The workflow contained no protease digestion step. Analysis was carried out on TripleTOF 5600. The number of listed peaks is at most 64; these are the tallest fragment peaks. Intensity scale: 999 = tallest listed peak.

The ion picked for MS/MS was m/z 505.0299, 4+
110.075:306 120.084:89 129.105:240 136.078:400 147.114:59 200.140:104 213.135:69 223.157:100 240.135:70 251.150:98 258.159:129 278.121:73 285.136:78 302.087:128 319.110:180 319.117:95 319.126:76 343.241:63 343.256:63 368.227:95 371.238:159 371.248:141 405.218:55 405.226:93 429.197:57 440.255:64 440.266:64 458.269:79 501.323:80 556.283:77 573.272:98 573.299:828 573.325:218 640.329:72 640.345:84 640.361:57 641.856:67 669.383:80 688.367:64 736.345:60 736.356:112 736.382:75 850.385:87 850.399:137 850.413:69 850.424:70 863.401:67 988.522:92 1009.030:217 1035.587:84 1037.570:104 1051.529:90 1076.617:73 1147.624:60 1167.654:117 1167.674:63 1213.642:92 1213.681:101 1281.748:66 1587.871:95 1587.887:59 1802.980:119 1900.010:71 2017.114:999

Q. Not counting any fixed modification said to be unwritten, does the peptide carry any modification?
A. Modifications to report: none.

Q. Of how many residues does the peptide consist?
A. 17 amino acid residues.

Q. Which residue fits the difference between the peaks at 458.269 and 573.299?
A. The residue mass of aspartate (D) is 115.027, which matches the gap of 115.030.

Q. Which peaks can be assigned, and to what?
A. 136.078 imm Y, 258.159 b2, 343.241 a3, 368.227 y3, 371.238 b3, 440.266 b4-H2O, 458.269 b4, 556.283 b5-NH3, 573.299 b5, 669.383 y6, 736.356 b6, 850.399 b7, 1009.030 prec²⁺, 1037.570 y9-NH3, 1167.674 y10, 1900.010 b16

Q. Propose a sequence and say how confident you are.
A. RTLSDYNIQKESTLHLV (probable, 90%)

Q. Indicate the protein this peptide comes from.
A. Ubiquitin-ribosomal protein eL40 fusion protein (UBA52, P62987), residues 54 to 70; number of other genes with the same peptide: 3.

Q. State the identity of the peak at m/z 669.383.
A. The ion y6 gives the peak at m/z 669.383; it corresponds to the last 6 residues (STLHLV), charge 1+.

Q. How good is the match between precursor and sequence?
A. Referenced to the computed m/z of 505.0233, the error is +13.1 ppm.